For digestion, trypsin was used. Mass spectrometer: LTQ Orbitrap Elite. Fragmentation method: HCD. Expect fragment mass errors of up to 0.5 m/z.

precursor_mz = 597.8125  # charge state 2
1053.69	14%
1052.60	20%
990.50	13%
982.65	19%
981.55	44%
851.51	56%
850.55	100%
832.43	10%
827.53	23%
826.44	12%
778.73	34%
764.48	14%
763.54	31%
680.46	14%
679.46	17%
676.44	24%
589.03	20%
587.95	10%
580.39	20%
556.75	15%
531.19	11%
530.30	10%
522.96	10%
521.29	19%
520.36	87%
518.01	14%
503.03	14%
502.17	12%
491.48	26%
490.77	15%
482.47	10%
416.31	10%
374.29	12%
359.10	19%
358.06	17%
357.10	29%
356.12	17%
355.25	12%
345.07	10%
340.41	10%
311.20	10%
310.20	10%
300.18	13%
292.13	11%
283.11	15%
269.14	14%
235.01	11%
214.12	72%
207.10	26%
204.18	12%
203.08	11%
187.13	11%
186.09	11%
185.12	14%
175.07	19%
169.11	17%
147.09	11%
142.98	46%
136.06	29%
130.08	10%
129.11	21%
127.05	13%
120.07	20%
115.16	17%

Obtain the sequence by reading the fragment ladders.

The precursor's neutral mass is 1193.610 Da, given m/z 597.8125 and charge 2+.

The y series is read from the C-terminus and starts from water plus a proton (19.018):
y1 147.09: +128.07 = K/Q
y2 310.20: +163.11 = Y
y4 520.36: +210.16 = possibly L/I + P (order not shown)
y ion 676.44: +156.08 = possibly R, or G + V (order not shown)
y ion 763.54: +87.10 = S
y ion 850.55: +87.01 = S
y ion 981.55: +131.00 = M
y ion 1052.60: +71.05 = A
Taking the last y ion from MH+ leaves 142.02 = perhaps A + A

In the b series, reading runs from the N-terminus and begins at a proton (1.007):
b2 142.98: +141.97 = perhaps A + A
b3 214.12: +71.14 = A
b4 345.07: +130.95 = M

These steps get as far as (141.97 Da)AMSS(156.08 Da)(210.16 Da)Y(K/Q), leaving the gaps open.

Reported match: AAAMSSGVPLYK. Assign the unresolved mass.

AA accounts for the 141.97 gap (calc. 142.074).
GV accounts for the 156.08 gap (calc. 156.090).
PL accounts for the 210.16 gap (calc. 210.137).
Its calculated mass is 1193.611 Da, and the precursor gives 1193.610.

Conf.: secure
Fragment annotation:
  147.09 y1 +K
  310.20 y2 +Y
  520.36 y4 +PL
  676.44 y6 +GV
  763.54 y7 +S
  850.55 y8 +S
  981.55 y9 +M
  491.48 y9^2+
  1052.60 y10 +A
  142.98 b2 +AA
  214.12 b3 +A
  345.07 b4 +M
  129.11 y1-18
  115.16 a2
  589.03 precursor-18^2+
  136.06 Imm-Y
  521.29 y4 13C
  764.48 y7 13C
  851.51 y8 13C
  982.65 y9 13C
  1053.69 y10 13C